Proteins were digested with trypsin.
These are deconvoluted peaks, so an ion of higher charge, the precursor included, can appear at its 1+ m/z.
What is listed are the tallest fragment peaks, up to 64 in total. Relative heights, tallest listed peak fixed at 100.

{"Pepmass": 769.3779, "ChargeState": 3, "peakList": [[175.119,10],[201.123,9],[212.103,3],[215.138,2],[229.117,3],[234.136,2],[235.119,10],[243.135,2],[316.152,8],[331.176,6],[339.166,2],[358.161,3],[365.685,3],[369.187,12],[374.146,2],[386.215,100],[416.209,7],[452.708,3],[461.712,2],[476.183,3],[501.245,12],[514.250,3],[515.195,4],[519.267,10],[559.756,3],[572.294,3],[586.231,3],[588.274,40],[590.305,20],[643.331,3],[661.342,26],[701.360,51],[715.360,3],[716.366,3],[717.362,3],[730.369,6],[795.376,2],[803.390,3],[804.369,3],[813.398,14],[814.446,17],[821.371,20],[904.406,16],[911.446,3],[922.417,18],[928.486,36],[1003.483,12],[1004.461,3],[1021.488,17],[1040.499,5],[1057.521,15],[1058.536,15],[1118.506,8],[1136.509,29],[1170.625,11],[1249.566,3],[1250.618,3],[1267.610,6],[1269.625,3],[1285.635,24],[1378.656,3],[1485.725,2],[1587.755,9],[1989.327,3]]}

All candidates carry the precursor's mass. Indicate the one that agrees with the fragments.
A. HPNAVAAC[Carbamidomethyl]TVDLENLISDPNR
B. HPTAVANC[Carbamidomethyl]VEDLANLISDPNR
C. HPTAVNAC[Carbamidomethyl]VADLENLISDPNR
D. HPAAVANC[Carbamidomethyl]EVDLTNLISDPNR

Best fit: A
Ion matches (b and y): 24 for A, 10 for B, 16 for C and 14 for D.

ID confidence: 99%
Annotation:
175.119: y1 +R
386.215: y3 +PN
501.245: y4 +D
588.274: y5 +S
701.360: y6 +I
814.446: y7 +L
928.486: y8 +N
1057.521: y9 +E
1170.625: y10 +L
1285.635: y11 +D
643.331: y11++
1485.725: y13 +TV
235.119: b2 +HP
519.267: b5 +NAV
590.305: b6 +A
661.342: b7 +A
331.176: b7++
821.371: b8 +C[Carbamidomethyl]
922.417: b9 +T
461.712: b9++
1021.488: b10 +V
1136.509: b11 +D
1378.656: b13 +LE
803.390: b15++ +NL
369.187: y3-NH3
911.446: y8-NH3
1040.499: y9-NH3
1267.610: y11-H2O
572.294: b6-H2O
904.406: b9-H2O
452.708: b9-H2O++
1003.483: b10-H2O
1004.461: b10-NH3
1118.506: b11-H2O
559.756: b11-H2O++
1587.755: b15-H2O
201.123: internal TV
212.103: internal PN
215.138: internal LE-CO
229.117: internal DL
243.135: internal LE
316.152: internal TVD
358.161: internal DLE
476.183: internal C[Carbamidomethyl]TVD